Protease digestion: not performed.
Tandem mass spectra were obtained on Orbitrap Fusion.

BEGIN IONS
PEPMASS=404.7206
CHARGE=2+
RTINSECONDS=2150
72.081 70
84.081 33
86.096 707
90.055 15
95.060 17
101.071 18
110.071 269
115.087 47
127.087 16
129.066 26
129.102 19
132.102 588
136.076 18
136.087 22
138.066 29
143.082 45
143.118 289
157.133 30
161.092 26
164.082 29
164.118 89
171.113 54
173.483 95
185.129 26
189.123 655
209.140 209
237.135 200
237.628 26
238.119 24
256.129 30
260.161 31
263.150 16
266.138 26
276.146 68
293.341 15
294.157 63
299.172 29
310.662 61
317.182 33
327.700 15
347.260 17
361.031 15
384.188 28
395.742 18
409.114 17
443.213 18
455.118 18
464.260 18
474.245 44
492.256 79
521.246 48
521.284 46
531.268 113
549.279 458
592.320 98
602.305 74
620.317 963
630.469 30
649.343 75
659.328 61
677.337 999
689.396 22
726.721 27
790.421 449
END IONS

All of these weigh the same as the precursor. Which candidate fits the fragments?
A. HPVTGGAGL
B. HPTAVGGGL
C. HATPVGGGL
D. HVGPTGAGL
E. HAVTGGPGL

HVGPTGAGL, listed as D. Looking at matched b and y ions, we get 9 for A, 5 for B, 5 for C, 11 for D and 5 for E.

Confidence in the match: high
Peak assignments: 677.337 b8 | 620.317 b7 | 86.096 imm L/I | 189.123 y2 | 132.102 y1 | 549.279 b6 | 110.071 imm H | 209.140 a2 | 237.135 b2 | 531.268 b6-18 | 592.320 a7 | 492.256 b5 | 649.343 a8 | 602.305 b7-18 | 72.081 imm V | 276.146 b3-18 | 294.157 b3 | 659.328 b8-18 | 310.662 b7(2+) | 171.113 y2-18 | 521.284 a6 | 474.245 b5-18 | 317.182 y4 | 260.161 y3 | 256.129 GPT internal | 299.172 y4-18 | 384.188 PTGAG internal | 129.066 GA internal | 237.628 b5-18(2+) | 266.138 b6-18(2+) | 238.119 GPT-18 internal | 101.071 GA-28 internal | 464.260 a5